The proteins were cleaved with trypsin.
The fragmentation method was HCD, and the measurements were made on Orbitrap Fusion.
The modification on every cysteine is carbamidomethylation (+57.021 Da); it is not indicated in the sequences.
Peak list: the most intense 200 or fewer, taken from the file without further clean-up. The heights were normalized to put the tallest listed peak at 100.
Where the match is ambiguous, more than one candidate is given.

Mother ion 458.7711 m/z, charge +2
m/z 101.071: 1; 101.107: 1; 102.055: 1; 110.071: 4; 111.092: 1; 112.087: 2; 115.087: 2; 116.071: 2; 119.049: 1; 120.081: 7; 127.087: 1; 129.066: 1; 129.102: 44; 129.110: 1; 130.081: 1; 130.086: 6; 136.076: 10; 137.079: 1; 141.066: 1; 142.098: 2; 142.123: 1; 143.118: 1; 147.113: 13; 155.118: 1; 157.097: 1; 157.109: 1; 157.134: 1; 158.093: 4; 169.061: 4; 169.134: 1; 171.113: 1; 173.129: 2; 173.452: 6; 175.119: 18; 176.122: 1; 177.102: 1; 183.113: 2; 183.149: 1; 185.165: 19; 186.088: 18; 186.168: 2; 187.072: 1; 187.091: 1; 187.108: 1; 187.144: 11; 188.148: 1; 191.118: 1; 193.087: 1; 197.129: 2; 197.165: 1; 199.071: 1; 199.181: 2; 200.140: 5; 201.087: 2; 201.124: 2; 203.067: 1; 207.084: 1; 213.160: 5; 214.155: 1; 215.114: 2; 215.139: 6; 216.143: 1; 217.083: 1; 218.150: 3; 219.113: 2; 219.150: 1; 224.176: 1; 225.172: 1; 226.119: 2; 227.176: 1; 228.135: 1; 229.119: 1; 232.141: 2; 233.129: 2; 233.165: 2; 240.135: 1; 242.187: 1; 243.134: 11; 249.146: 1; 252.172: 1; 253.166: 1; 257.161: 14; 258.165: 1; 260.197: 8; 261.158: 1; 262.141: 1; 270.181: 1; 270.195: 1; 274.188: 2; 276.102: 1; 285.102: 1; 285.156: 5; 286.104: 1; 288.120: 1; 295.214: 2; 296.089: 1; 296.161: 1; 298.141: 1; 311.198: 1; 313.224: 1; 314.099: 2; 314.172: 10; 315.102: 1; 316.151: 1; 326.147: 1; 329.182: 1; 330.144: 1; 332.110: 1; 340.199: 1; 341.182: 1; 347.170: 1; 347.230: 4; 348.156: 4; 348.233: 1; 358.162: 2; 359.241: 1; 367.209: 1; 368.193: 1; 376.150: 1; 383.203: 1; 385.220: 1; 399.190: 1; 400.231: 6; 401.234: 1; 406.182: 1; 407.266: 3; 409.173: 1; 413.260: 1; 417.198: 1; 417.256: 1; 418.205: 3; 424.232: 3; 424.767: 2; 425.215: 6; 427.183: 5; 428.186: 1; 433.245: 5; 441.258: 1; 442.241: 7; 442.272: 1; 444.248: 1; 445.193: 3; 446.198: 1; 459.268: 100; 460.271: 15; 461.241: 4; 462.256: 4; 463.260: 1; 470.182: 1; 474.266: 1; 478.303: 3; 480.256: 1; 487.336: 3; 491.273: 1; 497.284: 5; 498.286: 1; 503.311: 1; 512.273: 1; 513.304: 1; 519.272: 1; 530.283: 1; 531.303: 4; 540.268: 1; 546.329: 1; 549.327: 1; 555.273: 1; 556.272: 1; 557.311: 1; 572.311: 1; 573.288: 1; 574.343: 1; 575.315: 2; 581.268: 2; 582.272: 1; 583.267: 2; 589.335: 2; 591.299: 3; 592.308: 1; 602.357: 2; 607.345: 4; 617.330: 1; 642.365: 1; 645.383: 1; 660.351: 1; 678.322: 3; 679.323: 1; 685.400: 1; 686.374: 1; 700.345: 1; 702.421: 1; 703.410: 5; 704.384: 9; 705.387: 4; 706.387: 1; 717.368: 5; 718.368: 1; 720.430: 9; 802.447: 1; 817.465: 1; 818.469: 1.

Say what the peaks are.
101.107 Imm-K
102.055 Imm-E
129.102 y1-H2O+
130.086 y1-NH3+
147.113 y1+
185.165 a2+
186.168 a2+ isotope
213.160 b2+
242.187 y2-H2O+
260.197 y2+
347.230 y3+
348.233 y3+ isotope
400.231 y7-H2O++
444.248 y4-H2O+
462.256 y4+
463.260 y4+ isotope
573.288 y5-H2O+
591.299 y5+
592.308 y5+ isotope
686.374 y6-H2O+
704.384 y6+
705.387 y6+ isotope
706.387 y6+ 2nd isotope
817.465 y7+
818.469 y7+ isotope

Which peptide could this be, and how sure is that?
VILEDSIK
Posterior probability: 0.99